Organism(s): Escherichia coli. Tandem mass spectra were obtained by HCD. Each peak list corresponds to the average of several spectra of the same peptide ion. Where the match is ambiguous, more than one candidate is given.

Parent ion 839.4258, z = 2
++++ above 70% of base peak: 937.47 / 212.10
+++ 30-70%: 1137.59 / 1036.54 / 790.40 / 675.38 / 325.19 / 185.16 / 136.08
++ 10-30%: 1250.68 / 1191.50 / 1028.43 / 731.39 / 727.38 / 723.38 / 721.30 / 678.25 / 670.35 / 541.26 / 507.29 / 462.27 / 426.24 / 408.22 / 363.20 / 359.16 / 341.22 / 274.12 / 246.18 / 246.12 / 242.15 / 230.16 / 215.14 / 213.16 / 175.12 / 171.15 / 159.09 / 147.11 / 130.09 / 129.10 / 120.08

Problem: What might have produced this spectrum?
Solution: TDPNLTVFN(+0.98)NVVTSR (98%)

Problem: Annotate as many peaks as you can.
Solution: 175.12: y1 | 363.20: y3 | 462.27: y4 | 675.38: y6 | 790.40: y7 | 937.47: y8 | 1036.54: y9 | 1137.59: y10 | 1250.68: y11 | 731.39: y13(2+) | 541.26: b5 | 212.10: int. PN | 215.14: int. LT | 325.19: int. PNL | 426.24: int. PNLT | 120.08: Imm-F

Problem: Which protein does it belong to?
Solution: Phosphoethanolamine transferase EptC (eptC, P0CB39), residues 271 to 285.

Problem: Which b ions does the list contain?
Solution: b5.

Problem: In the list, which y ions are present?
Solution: y1, y3, y4, y6, y7, y8, y9, y10, y11 and y13.

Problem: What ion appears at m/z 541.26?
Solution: What appears at m/z 541.26 is b5, namely the first 5 residues (TDPNL), charge 1+.